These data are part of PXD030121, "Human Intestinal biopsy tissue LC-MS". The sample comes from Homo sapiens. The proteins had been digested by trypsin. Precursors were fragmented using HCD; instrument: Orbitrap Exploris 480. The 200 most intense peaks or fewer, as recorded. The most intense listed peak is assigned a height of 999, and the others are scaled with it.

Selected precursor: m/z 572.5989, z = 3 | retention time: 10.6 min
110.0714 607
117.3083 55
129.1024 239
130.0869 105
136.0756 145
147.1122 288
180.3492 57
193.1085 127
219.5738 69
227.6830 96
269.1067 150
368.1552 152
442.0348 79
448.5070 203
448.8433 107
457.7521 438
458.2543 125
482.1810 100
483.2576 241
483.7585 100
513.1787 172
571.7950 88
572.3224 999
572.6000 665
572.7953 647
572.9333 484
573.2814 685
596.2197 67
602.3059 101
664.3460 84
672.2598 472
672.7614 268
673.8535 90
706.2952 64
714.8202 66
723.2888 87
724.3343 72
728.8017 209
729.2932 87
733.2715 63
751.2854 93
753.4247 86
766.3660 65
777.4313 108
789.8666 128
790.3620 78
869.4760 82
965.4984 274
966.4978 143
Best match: HMEDTHPDHQDILK
How sure: 99%
Elemental formula: C72H110N22O25S
Calculated monoisotopic mass: 1714.7733 Da
Bonds covered: 8 of 13
From protein: Rho guanine nucleotide exchange factor 6 (ARHGEF6, Q15052)
Residues: 393-406
Protein's organism: Homo sapiens
Order not fixed by the main ion series: E3-D4, T5-H6, P7-D8, H9-D11
Annotated peaks: 147.1122 is y1+ | 753.4247 is y6+ | 965.4984 is y8+ | 483.2576 is y8++ | 602.3059 is y10++ | 724.3343 is y12++ | 789.8666 is y13++ | 269.1067 is b2+ | 513.1787 is b4+ | 751.2854 is b6+ | 482.1810 is b8++ | 672.2598 is b11++ | 728.8017 is b12++ | 129.1024 is y1-H2O+ | 130.0869 is y1-NH3+ | 596.2197 is b5-H2O+ | 733.2715 is b6-H2O+ | 723.2888 is a6+ | 572.6000 is parent+++ | 110.0714 is immonium H | 483.7585 is y8++ M+1 | 572.9333 is parent+++ M+1 | 672.7614 is b11++ M+1 | 790.3620 is y13++ M+1 | 966.4978 is y8+ M+1